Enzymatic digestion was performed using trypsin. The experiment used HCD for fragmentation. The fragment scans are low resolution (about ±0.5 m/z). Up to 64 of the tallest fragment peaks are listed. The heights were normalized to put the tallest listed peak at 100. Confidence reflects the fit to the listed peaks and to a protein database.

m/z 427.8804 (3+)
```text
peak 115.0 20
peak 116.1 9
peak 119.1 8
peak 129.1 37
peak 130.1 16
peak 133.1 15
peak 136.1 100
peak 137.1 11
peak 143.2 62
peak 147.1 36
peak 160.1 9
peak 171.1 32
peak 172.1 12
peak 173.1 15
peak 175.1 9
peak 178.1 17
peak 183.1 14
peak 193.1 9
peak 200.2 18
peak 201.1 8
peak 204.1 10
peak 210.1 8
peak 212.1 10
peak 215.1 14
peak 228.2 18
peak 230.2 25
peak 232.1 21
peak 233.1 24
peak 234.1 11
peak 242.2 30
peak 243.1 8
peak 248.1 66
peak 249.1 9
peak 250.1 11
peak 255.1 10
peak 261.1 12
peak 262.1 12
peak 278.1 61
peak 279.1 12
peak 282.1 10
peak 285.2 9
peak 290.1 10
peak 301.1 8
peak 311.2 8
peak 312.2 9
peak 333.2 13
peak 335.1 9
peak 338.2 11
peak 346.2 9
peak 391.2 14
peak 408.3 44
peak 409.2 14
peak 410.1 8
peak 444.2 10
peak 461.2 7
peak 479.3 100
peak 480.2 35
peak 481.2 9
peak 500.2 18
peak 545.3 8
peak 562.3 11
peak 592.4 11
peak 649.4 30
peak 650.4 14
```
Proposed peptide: YNLNGAGIAC(+57.02)TK (0.99)
Chemical formula: C54H88N16O18S
Explained intensity: 50%
Bond coverage: 9 of 11
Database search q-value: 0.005
Observed mass: 1280.619 Da
Peak labels: 129.1: y1-H2O, 136.1: immonium Y, 147.1: y1, 230.2: y2-H2O, 248.1: y2, 261.1: b2-NH3, 278.1: b2, 391.2: b3, 408.3: y3, 409.2: y3 isotope, 461.2: y4-H2O, 479.3: y4, 480.2: y4 isotope, 545.3: b5-NH3, 562.3: b5, 592.4: y5, 649.4: y6, 650.4: y6 isotope